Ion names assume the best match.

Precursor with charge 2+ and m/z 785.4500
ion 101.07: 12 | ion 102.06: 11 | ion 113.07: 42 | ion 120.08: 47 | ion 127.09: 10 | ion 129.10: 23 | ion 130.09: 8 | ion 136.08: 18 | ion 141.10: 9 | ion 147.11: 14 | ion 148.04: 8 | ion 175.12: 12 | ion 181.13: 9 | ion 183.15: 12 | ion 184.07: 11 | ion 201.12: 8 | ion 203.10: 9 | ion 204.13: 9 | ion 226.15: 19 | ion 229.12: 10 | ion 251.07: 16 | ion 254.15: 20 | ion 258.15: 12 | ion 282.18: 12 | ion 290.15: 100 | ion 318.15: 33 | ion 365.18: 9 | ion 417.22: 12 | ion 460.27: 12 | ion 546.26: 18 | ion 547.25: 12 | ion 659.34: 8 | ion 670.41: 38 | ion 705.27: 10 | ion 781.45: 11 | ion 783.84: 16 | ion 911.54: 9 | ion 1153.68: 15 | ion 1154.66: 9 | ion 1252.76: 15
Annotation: 147.11 = y1, 460.27 = y4, 670.41 = y6, 1153.68 = y10, 1252.76 = y11, 318.15 = b2, 417.22 = b3, 546.26 = b4, 659.34 = b5, 129.10 = y1-H2O, 130.09 = y1-NH3, 258.15 = y2-H2O, 781.45 = y7-NH3, 254.15 = b2-CH4SO, 290.15 = a2, 201.12 = internal VE-CO, 229.12 = internal VE, 282.18 = internal PIA, 101.07 = Imm-Q, 102.06 = Imm-E
Assignment: [Carbamidomethyl]-M[Oxidation]IVELIQPIAIEK
Confidence in the match: 70%
Could also be: -
Precursor neutral mass: 1568.885 Da

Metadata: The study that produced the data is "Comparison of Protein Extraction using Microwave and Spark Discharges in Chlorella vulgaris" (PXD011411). Organism(s): Chlorella vulgaris. The study compares protein extraction from the green alga Chlorella vulgaris by classical microwave treatment and by a self-developed spark discharge (plasma), and looks at protein modifications to judge which method is gentler. Proteins were recovered from the supernatant and the pellet, processed either directly after treatment or after 2 h incubation on ice. Conditions of this sample: material: whole cells; treatment: spark discharge; extract: pellet; time: directly processed. Enzyme used for proteolysis: trypsin. Peptides were fragmented with HCD and the spectra were recorded on Q Exactive.